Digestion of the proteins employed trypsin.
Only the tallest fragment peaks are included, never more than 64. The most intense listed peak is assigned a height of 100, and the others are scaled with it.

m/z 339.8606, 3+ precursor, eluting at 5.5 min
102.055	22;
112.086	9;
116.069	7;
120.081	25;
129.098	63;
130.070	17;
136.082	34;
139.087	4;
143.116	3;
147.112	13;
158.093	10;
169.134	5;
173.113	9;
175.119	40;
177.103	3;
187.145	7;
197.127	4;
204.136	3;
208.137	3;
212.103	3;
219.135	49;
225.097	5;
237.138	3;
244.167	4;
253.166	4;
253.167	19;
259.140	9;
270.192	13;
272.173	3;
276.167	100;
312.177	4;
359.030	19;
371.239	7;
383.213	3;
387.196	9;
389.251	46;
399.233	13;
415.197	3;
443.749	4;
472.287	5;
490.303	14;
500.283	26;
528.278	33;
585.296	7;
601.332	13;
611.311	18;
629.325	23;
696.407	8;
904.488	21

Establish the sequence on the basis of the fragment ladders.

For the precursor at m/z 339.8606 in charge state 3+, the neutral mass is 1016.560 Da.

Reading from the C-terminal end, the y series starts at water plus a proton (19.018):
y1 175.119: +156.101 = R
y2 276.167: +101.048 = T
y3 389.251: +113.084 = L/I
y4 490.303: +101.052 = T
y? 904.488: +414.185 = an unread stretch
The whole peptide (MH+) lies 113.08 above the last y ion, matching L/I

b series, reading in from the N-terminus, initial value a proton (1.007):
b2 270.192: +269.185 = a gap (could be L/I + R, in either order)
b3 399.233: +129.041 = E
b4 528.278: +129.045 = E
b5 629.325: +101.047 = T
MH+ less water exceeds the last b ion by 370.23, corresponding to an unread stretch

Across the two ladders, b 270.192 to the complement of y 904.488: 156.11 = R

Result: LREETITR, 1016.561 Da (calculated). The mass differences alone cannot distinguish L from I.

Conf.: secure, 99%
Fragment matches: 102.055 imm. E; 112.086 imm. R-NH3; 158.093 y1-NH3; 175.119 y1; 237.138 y4-NH3++; 253.166 b2-NH3; 259.140 y2-NH3; 270.192 b2; 276.167 y2; 371.239 a3; 389.251 y3; 399.233 b3; 415.197 internal REE; 472.287 y4-H2O; 490.303 y4; 500.283 a4; 528.278 b4; 601.332 y5-H2O; 611.311 b5-H2O; 629.325 b5; 904.488 y7